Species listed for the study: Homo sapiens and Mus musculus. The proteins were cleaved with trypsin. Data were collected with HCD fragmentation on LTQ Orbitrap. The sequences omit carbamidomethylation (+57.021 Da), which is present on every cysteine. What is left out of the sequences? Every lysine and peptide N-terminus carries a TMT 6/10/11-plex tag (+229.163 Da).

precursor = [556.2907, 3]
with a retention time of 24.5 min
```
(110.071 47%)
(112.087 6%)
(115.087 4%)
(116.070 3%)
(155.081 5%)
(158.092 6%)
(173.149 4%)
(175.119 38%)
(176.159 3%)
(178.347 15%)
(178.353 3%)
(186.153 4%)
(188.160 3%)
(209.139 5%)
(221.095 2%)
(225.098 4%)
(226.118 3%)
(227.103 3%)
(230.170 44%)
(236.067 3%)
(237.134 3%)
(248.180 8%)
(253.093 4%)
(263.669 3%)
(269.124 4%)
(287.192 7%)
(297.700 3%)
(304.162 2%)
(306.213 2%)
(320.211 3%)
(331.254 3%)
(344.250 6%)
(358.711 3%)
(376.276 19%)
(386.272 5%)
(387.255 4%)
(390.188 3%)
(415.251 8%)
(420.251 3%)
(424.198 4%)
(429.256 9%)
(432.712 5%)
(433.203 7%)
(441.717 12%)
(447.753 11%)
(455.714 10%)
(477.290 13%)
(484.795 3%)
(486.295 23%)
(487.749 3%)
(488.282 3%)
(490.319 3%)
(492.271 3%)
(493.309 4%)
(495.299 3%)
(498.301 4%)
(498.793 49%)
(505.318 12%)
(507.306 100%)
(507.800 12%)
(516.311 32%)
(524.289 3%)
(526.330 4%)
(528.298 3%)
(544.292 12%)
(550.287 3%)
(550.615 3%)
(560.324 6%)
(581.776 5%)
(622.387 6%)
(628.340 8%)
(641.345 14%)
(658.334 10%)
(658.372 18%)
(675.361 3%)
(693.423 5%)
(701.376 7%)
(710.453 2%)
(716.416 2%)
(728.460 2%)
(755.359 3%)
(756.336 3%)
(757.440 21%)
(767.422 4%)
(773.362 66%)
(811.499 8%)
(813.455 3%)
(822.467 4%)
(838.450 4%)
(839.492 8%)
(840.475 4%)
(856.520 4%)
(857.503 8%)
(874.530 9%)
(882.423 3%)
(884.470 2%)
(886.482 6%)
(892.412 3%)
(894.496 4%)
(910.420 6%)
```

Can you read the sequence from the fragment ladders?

Neutral mass 1665.850 Da (precursor m/z 556.2907, 3+).

Series: y; read from: C-terminus; start: water plus a proton (19.018):
y1 376.276: +357.258 = K(+229.16)
y2 505.318: +129.042 = E
y3 658.372: +153.054 = H(+15.99)
y4 757.440: +99.068 = V
y5 894.496: +137.056 = H
Subtracting the last y ion from MH+: 772.36 = residues left unassigned

b-ion ladder, read starting at the N-terminus, from a single proton (1.007):
b1 287.192: +286.185 = G with the terminal +229.16
b2 415.251: +128.059 = Q
b3 544.292: +129.041 = E
b4 658.334: +114.042 = N
b5 773.362: +115.028 = D
b6 910.420: +137.058 = H

Record: peptide GQENDHVH(+15.99)EK, matched; mass 1665.848 Da, calculated.

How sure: probable, 90%
Ions assigned: 376.28 = y1 | 505.32 = y2 | 658.37 = y3 | 757.44 = y4 | 894.50 = y5 | 447.75 = y5 2+ | 287.19 = b1 | 415.25 = b2 | 544.29 = b3 | 658.33 = b4 | 773.36 = b5 | 910.42 = b6 | 455.71 = b6 2+ | 581.78 = b8 2+ | 641.35 = y3-NH3 | 755.36 = b5-H2O | 756.34 = b5-NH3 | 892.41 = b6-H2O | 387.26 = a2 | 882.42 = a6 | 550.29 = p-H2O 3+ | 550.62 = p-NH3 3+ | 390.19 = int. HVH(+15.99) | 110.07 = imm H | 230.17 = intact tag